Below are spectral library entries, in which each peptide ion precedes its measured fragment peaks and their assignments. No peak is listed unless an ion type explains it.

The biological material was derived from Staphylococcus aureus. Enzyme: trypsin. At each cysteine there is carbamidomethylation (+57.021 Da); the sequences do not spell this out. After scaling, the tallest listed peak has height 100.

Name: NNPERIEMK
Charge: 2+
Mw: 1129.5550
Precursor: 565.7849
(84.045, 7) "E-H2O immonium"
(84.081, 79) "K-NH3 immonium"
(86.097, 38) "L/I immonium"
(87.056, 39) "a_1"
(102.056, 7) "E immonium"
(104.053, 21) "M immonium"
(129.102, 41) "y_1-H2O"
(130.086, 30) "y_1-NH3"
(147.113, 55) "y_1"
(201.099, 20) "a_2"
(212.067, 44) "b_2-NH3"
(229.093, 45) "b_2"
(278.154, 51) "y_2"
(451.742, 44) "y_7++"
(508.765, 16) "y_8++"
(557.270, 28) "prec-NH3++"
(625.331, 11) "int(PERIE)"
(756.374, 7) "int(PERIEM)"
(825.421, 8) "a_7"
(836.389, 9) "b_7-NH3"
(853.417, 33) "b_7"
(884.470, 6) "y_7-H2O"
(902.477, 100) "y_7"
(984.455, 8) "b_8"
Match confidence: very high, 99%

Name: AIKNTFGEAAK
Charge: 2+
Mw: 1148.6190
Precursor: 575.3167
(84.081, 26) "K-NH3 immonium"
(86.097, 24) "L/I immonium"
(101.108, 3) "K immonium"
(120.081, 3) "F immonium"
(129.102, 100) "y_1-H2O"
(130.086, 7) "y_1-NH3"
(147.113, 14) "y_1"
(157.134, 45) "a_2"
(185.128, 8) "b_2"
(218.150, 8) "y_2"
(242.187, 4) "int(IK)"
(243.143, 2) "int(KN)"
(258.108, 2) "int(GEA)"
(289.187, 9) "y_3"
(344.196, 2) "int(KNT)"
(418.232, 1) "y_4"
(427.267, 5) "b_4"
(474.247, 3) "y_9-H2O++"
(474.743, 11) "y_9-NH3++"
(475.250, 13) "y_5"
(483.256, 38) "y_9++"
(539.797, 5) "y_10++"
(566.307, 2) "prec-H2O++"
(566.805, 6) "prec-NH3++"
(622.322, 11) "y_6"
(723.369, 20) "y_7"
(819.399, 7) "y_8-H2O"
(837.411, 45) "y_8"
(965.505, 20) "y_9"
Match confidence: very high, 99%

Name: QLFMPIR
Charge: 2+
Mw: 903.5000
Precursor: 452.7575
(70.066, 8) "P immonium"
(84.045, 10) "Q-NH3 immonium"
(86.097, 15) "L/I immonium"
(101.071, 8) "a_1"
(104.053, 18) "M immonium"
(112.087, 1) "R-NH3 immonium"
(120.081, 81) "F immonium"
(158.092, 2) "y_1-NH3"
(175.119, 31) "y_1"
(183.149, 5) "int(PI-CO)"
(211.144, 2) "int(PI)"
(214.155, 35) "a_2"
(224.139, 28) "b_2-H2O"
(225.123, 6) "b_2-NH3"
(233.165, 1) "int(LF-CO)"
(242.150, 8) "b_2"
(251.121, 11) "int(FM-CO)"
(258.650, 2) "y_4++"
(261.160, 1) "int(LF)"
(271.177, 1) "y_2-NH3"
(279.116, 3) "int(FM)"
(288.202, 3) "y_2"
(332.190, 1) "y_5++"
(367.245, 3) "y_3-H2O"
(368.229, 12) "y_3-NH3"
(371.208, 7) "b_3-H2O"
(372.192, 23) "b_3-NH3"
(385.256, 100) "y_3"
(389.218, 3) "b_3"
(443.752, 46) "prec-H2O++"
(499.270, 1) "y_4-NH3"
(502.249, 4) "b_4-H2O"
(516.296, 31) "y_4"
(646.340, 1) "y_5-NH3"
(663.365, 62) "y_5"
(776.447, 4) "y_6"
Match confidence: very high, 99%

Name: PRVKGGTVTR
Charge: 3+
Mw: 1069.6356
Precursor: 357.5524
(84.081, 100) "K-NH3 immonium"
(112.088, 9) "R-NH3 immonium"
(175.119, 36) "y_1"
(241.166, 22) "b_4++"
(254.162, 33) "b_2"
(258.150, 15) "y_5-H2O++"
(260.672, 10) "b_5-H2O++"
(269.677, 12) "b_5++"
(276.167, 47) "y_2"
(286.661, 8) "y_6-H2O++"
(351.549, 61) "prec-H2O+++"
(359.711, 9) "y_7++"
(375.236, 54) "y_3"
(476.283, 18) "y_4"
(478.790, 9) "y_9-NH3++"
(481.326, 19) "b_4"
(533.307, 16) "y_5"
(590.326, 39) "y_6"
Match confidence: very high, 99%

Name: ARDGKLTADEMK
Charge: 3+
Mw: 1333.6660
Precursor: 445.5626
(104.053, 18) "M immonium"
(129.102, 100) "y_1-H2O"
(130.086, 22) "y_1-NH3"
(147.113, 26) "y_1"
(255.643, 7) "b_5-H2O++"
(278.154, 25) "y_2"
(312.185, 19) "b_6-H2O++"
(321.190, 19) "b_6++"
(343.172, 12) "b_3"
(389.188, 7) "y_3-H2O"
(400.193, 10) "b_4"
(464.744, 10) "b_9++"
(522.222, 11) "y_4"
(593.260, 25) "y_5"
(694.308, 39) "y_6"
(807.394, 9) "y_7"
Match confidence: very high, 99%